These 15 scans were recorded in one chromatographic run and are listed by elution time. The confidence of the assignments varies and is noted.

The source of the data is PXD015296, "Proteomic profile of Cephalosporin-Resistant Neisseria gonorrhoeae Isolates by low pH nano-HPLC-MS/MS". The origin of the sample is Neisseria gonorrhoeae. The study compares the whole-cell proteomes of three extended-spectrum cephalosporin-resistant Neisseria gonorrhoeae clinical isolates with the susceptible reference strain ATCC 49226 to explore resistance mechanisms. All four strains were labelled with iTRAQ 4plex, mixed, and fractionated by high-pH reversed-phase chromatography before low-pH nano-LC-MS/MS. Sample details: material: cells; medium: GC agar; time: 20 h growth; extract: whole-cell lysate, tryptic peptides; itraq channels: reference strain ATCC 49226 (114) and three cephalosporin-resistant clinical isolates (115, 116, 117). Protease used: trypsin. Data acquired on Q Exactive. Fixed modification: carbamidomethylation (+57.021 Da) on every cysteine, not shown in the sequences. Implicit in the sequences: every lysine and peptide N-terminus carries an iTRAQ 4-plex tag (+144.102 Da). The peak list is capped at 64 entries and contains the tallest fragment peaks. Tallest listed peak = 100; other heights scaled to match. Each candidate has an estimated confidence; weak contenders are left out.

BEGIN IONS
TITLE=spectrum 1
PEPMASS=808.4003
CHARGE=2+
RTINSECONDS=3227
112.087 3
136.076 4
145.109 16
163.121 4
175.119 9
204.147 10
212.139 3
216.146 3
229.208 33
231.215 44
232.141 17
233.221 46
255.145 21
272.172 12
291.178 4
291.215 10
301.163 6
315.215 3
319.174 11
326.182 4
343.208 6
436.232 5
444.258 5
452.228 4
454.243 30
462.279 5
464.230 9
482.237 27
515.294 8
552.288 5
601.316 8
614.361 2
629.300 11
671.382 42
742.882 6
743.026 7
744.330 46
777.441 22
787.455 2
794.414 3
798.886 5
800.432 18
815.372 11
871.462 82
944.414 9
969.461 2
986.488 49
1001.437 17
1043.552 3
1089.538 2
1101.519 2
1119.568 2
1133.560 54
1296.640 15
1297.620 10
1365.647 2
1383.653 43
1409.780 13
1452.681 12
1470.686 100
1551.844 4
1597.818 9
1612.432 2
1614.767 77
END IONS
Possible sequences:
- SSYFDAEGVATAPR at M+1 - high
Modifications: only the fixed ones
Elemental formula: C68[13C]3H107N18[15N]O24
Protein: Metalloprotease PmbA (pmbA, A0A1D3E730)
Identified fragments: 112.087 imm. R-NH3 | 136.076 imm. Y | 145.109 intact tag | 175.119 y1 | 204.147 a1 | 232.141 b1 | 255.145 y2-NH3 | 272.172 y2 | 291.178 a2 | 301.163 b2-H2O | 319.174 b2 | 326.182 y3-NH3 | 343.208 y3 | 436.232 y9^2 | 444.258 y4 | 454.243 a3 | 464.230 b3-H2O | 482.237 b3 | 515.294 y5 | 614.361 y6 | 629.300 b4 | 671.382 y7 | 744.330 b5 | 798.886 precursor-H2O^2 | 800.432 y8 | 815.372 b6 | 871.462 y9 | 944.414 b7 | 969.461 y10-NH3 | 986.488 y10 | 1001.437 b8 | 1133.560 y11 | 1296.640 y12 | 1365.647 y13-H2O | 1383.653 y13

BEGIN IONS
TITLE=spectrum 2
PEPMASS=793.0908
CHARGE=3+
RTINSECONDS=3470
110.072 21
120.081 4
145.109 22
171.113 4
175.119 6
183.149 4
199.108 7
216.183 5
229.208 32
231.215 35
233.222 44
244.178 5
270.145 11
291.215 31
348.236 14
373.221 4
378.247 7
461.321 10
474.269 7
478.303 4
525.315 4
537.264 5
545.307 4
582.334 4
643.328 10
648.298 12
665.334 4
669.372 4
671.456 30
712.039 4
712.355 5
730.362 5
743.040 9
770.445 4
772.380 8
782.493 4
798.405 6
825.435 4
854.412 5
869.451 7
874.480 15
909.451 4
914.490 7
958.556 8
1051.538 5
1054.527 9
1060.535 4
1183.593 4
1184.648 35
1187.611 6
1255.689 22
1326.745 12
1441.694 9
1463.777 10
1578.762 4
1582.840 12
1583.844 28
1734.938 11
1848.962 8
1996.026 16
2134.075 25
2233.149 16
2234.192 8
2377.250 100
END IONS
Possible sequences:
- VHFDSLAHAAPEHQPLLGK and a sodium ion in place of a proton (+21.982 Da), position not fixed by the fragments - fairly high
Protein: Protein HitA (hitA, O07817)
Identified fragments: 110.072 imm. H | 120.081 imm. F | 145.109 intact tag | 216.183 a1 | 244.178 b1 | 291.215 y1 | 348.236 y2 | 461.321 y3 | 643.328 b4 | 671.456 y5 | 712.039 y18^3 | 712.355 b5-H2O | 730.362 b5 | 782.493 y6-NH3 | 825.435 b6-H2O | 914.490 b7 | 1051.538 b8 | 1184.648 y9 | 1255.689 y10 | 1326.745 y11 | 1441.694 b12 | 1463.777 y12 | 1578.762 b13 | 1734.938 y15 | 2134.075 y18 | 2377.250 precursor

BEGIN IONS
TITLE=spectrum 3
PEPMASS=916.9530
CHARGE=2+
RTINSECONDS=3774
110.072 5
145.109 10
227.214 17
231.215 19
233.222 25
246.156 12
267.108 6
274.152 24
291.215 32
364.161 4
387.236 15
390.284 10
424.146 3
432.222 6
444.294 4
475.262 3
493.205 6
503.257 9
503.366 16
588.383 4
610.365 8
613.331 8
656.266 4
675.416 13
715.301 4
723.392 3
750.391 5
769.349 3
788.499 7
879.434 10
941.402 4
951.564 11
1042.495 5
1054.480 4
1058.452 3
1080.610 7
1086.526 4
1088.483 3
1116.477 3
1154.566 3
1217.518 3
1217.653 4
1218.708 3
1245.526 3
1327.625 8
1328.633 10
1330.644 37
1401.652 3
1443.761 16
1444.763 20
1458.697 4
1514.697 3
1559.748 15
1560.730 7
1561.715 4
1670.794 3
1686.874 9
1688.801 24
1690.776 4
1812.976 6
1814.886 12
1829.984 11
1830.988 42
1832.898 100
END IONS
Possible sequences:
- ETGAPFSMEEPSLK with a sodium ion in place of a proton (+21.982 Da) (unlocalised) - fairly high
Protein: Alanine--tRNA ligase (alaS, Q5F7C4)
Identified fragments: 145.109 intact tag | 246.156 a1 | 274.152 b1 | 291.215 y1 | 432.222 b3 | 475.262 a4 | 503.257 b4 | 588.383 y4 | 1086.526 y8 | 1217.518 a10 | 1245.526 b10 | 1330.644 y10 | 1458.697 y12 | 1559.748 y13 | 1832.898 precursor

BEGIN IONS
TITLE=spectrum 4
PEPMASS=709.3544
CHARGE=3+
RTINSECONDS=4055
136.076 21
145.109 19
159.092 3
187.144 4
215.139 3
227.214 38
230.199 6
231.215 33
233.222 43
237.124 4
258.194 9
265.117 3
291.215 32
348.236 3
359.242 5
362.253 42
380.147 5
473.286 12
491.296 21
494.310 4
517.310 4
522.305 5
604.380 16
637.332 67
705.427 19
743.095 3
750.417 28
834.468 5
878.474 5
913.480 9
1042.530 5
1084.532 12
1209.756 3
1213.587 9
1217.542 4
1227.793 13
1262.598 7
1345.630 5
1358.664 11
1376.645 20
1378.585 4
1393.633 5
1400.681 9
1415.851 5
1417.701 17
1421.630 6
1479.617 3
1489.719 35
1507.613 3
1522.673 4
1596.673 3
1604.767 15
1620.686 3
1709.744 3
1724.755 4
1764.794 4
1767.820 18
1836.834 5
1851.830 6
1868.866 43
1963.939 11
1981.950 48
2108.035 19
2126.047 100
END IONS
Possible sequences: no reliable match

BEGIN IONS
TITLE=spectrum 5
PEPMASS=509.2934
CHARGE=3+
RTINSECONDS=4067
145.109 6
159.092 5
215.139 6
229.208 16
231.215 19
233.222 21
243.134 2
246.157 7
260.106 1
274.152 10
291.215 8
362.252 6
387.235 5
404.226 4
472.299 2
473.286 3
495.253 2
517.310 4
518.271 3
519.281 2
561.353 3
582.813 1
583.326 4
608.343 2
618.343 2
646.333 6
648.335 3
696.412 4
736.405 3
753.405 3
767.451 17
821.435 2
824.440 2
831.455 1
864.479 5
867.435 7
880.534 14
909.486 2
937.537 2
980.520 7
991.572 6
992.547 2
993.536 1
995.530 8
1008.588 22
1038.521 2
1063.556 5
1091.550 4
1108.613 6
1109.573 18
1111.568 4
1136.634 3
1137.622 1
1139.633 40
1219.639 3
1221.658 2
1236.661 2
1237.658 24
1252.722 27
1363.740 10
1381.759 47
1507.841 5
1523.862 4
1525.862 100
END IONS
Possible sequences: no peptide assigned

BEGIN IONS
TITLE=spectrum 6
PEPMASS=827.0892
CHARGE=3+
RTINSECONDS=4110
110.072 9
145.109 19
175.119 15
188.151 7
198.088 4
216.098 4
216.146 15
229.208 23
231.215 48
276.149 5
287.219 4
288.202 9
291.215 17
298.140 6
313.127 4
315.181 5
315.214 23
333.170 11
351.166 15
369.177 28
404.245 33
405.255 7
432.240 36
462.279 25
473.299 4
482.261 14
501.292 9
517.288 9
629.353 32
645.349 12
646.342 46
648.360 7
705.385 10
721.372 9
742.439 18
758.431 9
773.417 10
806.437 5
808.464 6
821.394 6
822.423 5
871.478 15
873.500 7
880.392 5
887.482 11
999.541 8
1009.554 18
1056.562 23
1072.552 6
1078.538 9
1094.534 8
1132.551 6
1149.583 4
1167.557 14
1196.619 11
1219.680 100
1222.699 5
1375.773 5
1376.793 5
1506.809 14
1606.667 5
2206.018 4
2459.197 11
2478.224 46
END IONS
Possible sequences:
- AVWQLEQGASDAGTNTGWGNK at M+1 - fairly high
Modifications: only the fixed ones
Elemental formula: C102[13C]6H164N30[15N]2O35
Protein: Major outer membrane protein P.IB (por, Q9RQN9)
Identified fragments: 145.109 intact tag | 188.151 a1 | 198.088 int. GAS-H2O | 216.098 int. GAS | 216.146 b1 | 287.219 a2 | 291.215 y1 | 315.214 b2 | 405.255 y2 | 462.279 y3 | 473.299 a3 | 501.292 b3 | 629.353 b4 | 648.360 y4 | 705.385 y5 | 742.439 b5 | 806.437 y6 | 871.478 b6 | 999.541 b7 | 1056.562 b8 | 1078.538 y9 | 1132.551 y10-NH3 | 1149.583 y10 | 1196.619 b10-H2O | 2478.224 precursor

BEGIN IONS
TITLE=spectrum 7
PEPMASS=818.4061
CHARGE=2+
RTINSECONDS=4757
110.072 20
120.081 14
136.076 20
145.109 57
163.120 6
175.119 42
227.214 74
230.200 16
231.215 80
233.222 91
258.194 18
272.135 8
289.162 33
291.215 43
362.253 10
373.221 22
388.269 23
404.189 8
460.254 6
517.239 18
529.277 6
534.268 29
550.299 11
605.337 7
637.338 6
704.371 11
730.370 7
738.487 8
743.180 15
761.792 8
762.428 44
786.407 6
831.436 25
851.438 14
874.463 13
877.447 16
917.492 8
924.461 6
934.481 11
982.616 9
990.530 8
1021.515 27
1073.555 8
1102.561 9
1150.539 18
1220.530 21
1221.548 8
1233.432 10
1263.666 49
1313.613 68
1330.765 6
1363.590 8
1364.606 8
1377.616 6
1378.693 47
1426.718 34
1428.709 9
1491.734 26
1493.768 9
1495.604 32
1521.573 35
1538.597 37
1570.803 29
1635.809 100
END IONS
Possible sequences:
- IYESM[Oxidation]FGIPFDR at M+1 - fairly high
Modifications: oxidation on M5
Elemental formula: C73[13C]3H111N16[15N]O21S
Identified fragments: 120.081 imm. F | 136.076 imm. Y | 145.109 intact tag | 175.119 y1 | 230.200 a1 | 258.194 b1 | 272.135 y2-H2O | 517.239 y4-NH3 | 534.268 y4 | 550.299 b3 | 637.338 b4 | 704.371 y6 | 851.438 y7 | 924.461 b7-CH4SO | 934.481 y8-CH4SO | 1021.515 y9-CH4SO | 1313.613 y11-CH4SO | 1377.616 y11

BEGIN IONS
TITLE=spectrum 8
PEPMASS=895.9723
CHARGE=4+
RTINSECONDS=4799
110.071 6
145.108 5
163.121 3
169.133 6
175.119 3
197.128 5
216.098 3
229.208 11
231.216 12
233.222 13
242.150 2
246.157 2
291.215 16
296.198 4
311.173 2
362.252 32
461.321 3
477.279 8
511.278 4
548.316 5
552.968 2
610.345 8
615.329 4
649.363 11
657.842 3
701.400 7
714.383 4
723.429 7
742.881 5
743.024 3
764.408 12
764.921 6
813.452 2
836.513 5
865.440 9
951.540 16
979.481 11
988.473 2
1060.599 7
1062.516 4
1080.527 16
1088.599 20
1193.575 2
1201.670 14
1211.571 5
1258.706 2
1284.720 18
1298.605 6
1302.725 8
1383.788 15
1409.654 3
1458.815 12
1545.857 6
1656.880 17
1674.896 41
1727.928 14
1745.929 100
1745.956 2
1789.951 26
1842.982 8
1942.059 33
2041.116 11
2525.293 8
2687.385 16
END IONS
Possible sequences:
- THQVLIDHITVGSEAPVVIQSMTNTDTADAK at M+1 - high
Modifications: only the fixed ones
Elemental formula: C148[13C]6H255N41[15N]2O52S
Protein: 4-hydroxy-3-methylbut-2-en-1-yl diphosphate synthase (flavodoxin) (ispG, Q5F913)
Identified fragments: 110.071 imm. H | 145.108 intact tag | 169.133 int. PV-CO | 197.128 int. PV | 216.098 int. QS | 242.150 int. IQ | 246.157 b1 | 291.215 y1 | 296.198 int. PVV | 362.252 y2 | 477.279 y3 | 511.278 b3 | 548.316 y4 | 610.345 b4 | 649.363 y5 | 701.400 b11^2 | 723.429 b5 | 764.921 b13-NH3^2 | 836.513 b6 | 865.440 y7 | 951.540 b7 | 979.481 y8 | 1060.599 a8 | 1062.516 y9-H2O | 1080.527 y9 | 1088.599 b8 | 1193.575 y10-H2O | 1201.670 b9 | 1211.571 y10 | 1284.720 b10-H2O | 1298.605 y11 | 1302.725 b10 | 1383.788 b11-H2O | 1458.815 b12 | 1545.857 b13 | 1656.880 b14-H2O | 1674.896 b14 | 1727.928 b15-H2O | 1745.929 b15 | 1842.982 b16 | 1942.059 b17 | 2041.116 b18

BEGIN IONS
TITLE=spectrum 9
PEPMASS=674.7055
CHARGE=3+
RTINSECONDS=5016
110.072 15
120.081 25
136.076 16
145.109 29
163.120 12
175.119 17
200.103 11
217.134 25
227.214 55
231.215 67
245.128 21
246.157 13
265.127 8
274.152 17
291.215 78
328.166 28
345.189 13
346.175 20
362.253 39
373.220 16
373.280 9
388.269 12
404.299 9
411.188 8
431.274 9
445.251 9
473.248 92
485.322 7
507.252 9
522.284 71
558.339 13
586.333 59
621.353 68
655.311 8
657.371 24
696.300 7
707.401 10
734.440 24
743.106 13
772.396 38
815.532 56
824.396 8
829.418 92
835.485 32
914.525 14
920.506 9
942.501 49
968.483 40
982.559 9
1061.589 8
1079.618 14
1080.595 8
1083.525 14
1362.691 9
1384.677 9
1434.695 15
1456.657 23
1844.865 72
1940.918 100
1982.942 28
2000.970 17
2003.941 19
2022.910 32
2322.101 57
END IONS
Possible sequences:
- AEQIADGLPFTIVCAK at M+1 - high
Modifications: only the fixed ones
Elemental formula: C85[13C]6H149N21[15N]2O26S
Identified fragments: 120.081 imm. F | 145.109 intact tag | 217.134 int. PF-CO | 245.128 int. PF | 291.215 y1 | 328.166 int. PFT-H2O | 345.189 b2 | 346.175 int. PFT | 362.253 y2 | 445.251 a3 | 473.248 b3 | 522.284 y3 | 558.339 a4 | 586.333 b4 | 621.353 y4 | 657.371 b5 | 734.440 y5 | 772.396 b6 | 829.418 b7 | 835.485 y6 | 942.501 b8 | 982.559 y7 | 1061.589 y8-H2O

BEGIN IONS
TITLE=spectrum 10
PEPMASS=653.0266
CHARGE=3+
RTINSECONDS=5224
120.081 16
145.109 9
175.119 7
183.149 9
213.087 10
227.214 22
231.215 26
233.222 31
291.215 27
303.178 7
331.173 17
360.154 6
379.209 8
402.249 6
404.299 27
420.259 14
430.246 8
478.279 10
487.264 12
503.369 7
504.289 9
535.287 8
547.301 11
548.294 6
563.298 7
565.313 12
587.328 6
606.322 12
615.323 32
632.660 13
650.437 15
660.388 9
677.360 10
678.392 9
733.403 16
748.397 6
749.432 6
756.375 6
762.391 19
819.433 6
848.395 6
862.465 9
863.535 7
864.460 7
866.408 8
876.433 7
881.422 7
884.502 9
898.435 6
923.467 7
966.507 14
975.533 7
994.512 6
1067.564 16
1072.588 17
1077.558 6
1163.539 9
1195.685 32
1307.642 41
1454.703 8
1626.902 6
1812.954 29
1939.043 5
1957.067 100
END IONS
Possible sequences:
- GEVGQFPITPDFVLK with a sodium ion in place of a proton (+21.982 Da); the site is not settled - fairly high
Protein: Phosphoglucosamine mutase (glmM, Q5F746)
Identified fragments: 120.081 imm. F | 145.109 intact tag | 291.215 y1 | 303.178 a2 | 331.173 b2 | 402.249 a3 | 404.299 y2 | 430.246 b3 | 487.264 b4 | 503.369 y3 | 587.328 a5 | 615.323 b5 | 650.437 y4 | 762.391 b6 | 884.502 y6 | 1195.685 y9 | 1307.642 b11 | 1454.703 b12 | 1626.902 y13 | 1957.067 precursor

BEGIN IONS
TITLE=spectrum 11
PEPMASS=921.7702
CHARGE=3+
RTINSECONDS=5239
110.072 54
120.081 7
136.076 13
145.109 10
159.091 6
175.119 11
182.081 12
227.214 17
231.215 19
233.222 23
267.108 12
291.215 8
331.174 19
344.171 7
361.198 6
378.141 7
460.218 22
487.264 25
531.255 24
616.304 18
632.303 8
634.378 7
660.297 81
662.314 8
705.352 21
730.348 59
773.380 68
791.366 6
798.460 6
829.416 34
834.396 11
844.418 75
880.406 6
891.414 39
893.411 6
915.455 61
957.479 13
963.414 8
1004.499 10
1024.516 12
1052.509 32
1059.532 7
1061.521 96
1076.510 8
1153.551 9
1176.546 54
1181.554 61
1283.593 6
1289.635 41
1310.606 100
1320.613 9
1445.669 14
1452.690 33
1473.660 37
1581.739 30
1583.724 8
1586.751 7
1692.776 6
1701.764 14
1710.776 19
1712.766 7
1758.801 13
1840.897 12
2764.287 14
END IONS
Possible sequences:
- ADEAELAAHEEYLDGLGEACIWR at M+1 - high
Modifications: only the fixed ones
Elemental formula: C117[13C]3H180N31[15N]O41S
Identified fragments: 110.072 imm. H | 136.076 imm. Y | 145.109 intact tag | 159.091 imm. W | 175.119 y1 | 267.108 int. HE | 331.174 b2 | 344.171 y2-NH3 | 361.198 y2 | 460.218 b3 | 531.255 b4 | 616.304 y4-H2O | 632.303 a5 | 660.297 b5 | 705.352 y5 | 773.380 b6 | 791.366 y13^2 | 834.396 y6 | 844.418 b7 | 891.414 y7 | 915.455 b8 | 1004.499 y8 | 1024.516 a9 | 1052.509 b9 | 1061.521 y9 | 1176.546 y10 | 1181.554 b10 | 1289.635 y11 | 1310.606 b11 | 1445.669 a12 | 1452.690 y12 | 1473.660 b12 | 1581.739 y13 | 1586.751 b13 | 1692.776 y14-H2O | 1701.764 b14 | 1710.776 y14 | 1758.801 b15

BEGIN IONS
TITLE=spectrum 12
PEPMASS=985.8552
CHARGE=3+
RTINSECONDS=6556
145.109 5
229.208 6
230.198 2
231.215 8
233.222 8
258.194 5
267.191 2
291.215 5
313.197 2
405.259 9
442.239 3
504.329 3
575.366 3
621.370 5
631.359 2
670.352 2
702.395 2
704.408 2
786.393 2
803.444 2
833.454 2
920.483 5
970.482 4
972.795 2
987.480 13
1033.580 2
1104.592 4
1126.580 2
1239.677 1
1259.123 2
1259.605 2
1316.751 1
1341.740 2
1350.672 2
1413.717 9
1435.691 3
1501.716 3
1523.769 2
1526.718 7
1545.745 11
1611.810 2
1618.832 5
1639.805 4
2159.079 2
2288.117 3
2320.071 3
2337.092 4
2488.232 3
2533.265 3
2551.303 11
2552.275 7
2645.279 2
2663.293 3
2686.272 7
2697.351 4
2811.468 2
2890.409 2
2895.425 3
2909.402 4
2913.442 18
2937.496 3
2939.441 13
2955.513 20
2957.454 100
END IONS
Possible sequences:
- LFPEATLNSEGSNIVLALSEEAVNK with a sodium ion in place of a proton (+21.982 Da); the site is not settled - fairly high
Protein: Protein translocase subunit SecD (secD, A0AAX2TQ52)
Identified fragments: 145.109 intact tag | 230.198 a1 | 258.194 b1 | 291.215 y1 | 405.259 b2 | 504.329 y3 | 575.366 y4 | 631.359 b4 | 702.395 b5 | 704.408 y5 | 803.444 b6 | 833.454 y6 | 920.483 y7 | 1033.580 y8 | 1104.592 y9 | 1316.751 y11 | 1526.718 b13 | 1611.810 a14 | 1639.805 b14 | 2533.265 b23-H2O | 2551.303 b23

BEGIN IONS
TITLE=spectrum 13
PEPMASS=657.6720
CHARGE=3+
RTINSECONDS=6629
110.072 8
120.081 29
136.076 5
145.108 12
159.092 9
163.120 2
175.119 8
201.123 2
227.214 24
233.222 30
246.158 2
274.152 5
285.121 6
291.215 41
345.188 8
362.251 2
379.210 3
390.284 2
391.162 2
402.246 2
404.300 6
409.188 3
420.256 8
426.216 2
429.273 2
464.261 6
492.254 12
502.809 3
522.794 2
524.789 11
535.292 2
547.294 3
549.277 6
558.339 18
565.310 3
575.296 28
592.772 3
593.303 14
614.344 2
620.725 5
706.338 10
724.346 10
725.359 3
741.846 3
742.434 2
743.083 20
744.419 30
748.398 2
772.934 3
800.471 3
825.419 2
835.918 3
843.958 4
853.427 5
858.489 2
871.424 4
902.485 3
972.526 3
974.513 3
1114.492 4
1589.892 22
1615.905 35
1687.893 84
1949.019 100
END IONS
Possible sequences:
- EAFTMFQDLWN[Ammonia-loss]GIK - medium
Identified fragments: 120.081 imm. F | 145.108 intact tag | 159.092 imm. W | 246.158 a1 | 274.152 b1 | 291.215 y1 | 345.188 b2 | 391.162 int. FQD | 404.300 y2 | 464.261 a3 | 492.254 b3 | 558.339 y4 | 565.310 a4 | 575.296 b4-H2O | 593.303 b4 | 706.338 b5-H2O | 724.346 b5 | 744.419 y5 | 871.424 b6 | 972.526 y7 | 1114.492 b8

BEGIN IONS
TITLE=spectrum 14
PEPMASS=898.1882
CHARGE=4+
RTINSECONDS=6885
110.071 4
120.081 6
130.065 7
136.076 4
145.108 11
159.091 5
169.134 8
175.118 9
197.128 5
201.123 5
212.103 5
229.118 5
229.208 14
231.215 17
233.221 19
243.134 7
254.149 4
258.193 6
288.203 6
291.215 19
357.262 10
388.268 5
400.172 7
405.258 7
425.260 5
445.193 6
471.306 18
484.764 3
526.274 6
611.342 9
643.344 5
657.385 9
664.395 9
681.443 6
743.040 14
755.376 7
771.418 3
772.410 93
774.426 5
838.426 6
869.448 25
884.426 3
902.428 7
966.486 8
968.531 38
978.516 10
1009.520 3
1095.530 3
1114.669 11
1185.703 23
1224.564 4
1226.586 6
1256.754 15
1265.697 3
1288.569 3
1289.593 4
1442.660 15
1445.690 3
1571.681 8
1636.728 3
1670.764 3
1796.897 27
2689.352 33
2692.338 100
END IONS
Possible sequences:
- LVNWDPVLGTAVSDLEVESMEEQGSM[Oxidation]WHIR at M+2 - fairly high
Modifications: oxidation on M26
Elemental formula: C154[13C]3H243N40[15N]O51S2
Protein: Valine--tRNA ligase (valS, Q5F5W0)
Identified fragments: 110.071 imm. H | 145.108 intact tag | 159.091 imm. W | 175.118 y1 | 258.193 b1 | 288.203 y2 | 357.262 b2 | 425.260 y3 | 445.193 int. SDLE | 471.306 b3 | 611.342 y4 | 657.385 b4 | 755.376 b5-NH3 | 772.410 b5 | 838.426 y7-CH4SO | 884.426 y7-H2O | 902.428 y7 | 966.486 y8-CH4SO | 968.531 b7 | 1095.530 y9-CH4SO | 1288.569 y10 | 1571.681 y13-CH4SO | 1670.764 y14-CH4SO

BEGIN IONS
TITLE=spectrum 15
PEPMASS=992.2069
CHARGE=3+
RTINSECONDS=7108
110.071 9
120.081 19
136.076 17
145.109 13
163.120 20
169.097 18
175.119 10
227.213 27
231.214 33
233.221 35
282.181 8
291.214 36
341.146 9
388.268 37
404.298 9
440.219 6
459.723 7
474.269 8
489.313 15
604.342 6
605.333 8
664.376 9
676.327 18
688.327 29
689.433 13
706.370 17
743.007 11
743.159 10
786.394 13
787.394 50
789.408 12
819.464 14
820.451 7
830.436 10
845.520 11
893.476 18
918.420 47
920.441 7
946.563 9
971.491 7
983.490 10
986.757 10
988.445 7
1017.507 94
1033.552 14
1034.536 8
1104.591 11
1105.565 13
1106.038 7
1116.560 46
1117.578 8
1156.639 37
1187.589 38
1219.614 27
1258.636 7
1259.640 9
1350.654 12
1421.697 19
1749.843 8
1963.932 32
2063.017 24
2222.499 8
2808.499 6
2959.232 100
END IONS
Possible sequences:
- EVEADVMVVAAYGLILPQDVLDTPK at M+1 - high
Modifications: only the fixed ones
Elemental formula: C129[13C]6H221N29[15N]2O41S
Protein: Methionyl-tRNA formyltransferase (fmt, B4RPX5)
Identified fragments: 136.076 imm. Y | 145.109 intact tag | 291.214 y1 | 341.146 int. PQD | 388.268 y2 | 474.269 a3 | 489.313 y3 | 604.342 y4 | 688.327 b5 | 787.394 b6 | 918.420 b7 | 1017.507 b8 | 1116.560 b9 | 1156.639 y9 | 1187.589 b10 | 1258.636 b11 | 1259.640 b11+i | 1421.697 b12